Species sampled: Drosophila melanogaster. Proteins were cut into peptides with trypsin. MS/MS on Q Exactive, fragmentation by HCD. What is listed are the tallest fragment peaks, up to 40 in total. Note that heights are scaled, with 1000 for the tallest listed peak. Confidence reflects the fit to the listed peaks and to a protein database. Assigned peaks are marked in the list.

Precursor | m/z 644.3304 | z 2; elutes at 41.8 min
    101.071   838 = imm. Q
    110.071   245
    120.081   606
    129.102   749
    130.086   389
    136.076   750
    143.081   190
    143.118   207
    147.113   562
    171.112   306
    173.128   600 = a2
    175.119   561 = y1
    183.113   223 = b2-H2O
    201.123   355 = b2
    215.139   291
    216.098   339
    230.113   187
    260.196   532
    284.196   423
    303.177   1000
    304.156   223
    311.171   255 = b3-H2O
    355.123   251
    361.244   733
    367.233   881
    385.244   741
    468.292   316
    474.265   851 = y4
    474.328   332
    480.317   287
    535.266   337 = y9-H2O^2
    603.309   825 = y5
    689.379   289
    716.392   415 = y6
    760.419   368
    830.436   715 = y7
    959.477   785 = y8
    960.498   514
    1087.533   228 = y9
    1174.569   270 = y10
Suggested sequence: LSQENLEGIER, probability 0.99
Modifications: none
Precursor error: -0.3 ppm
Measured neutral mass: 1286.646 Da
Order taken from the database: G8-E10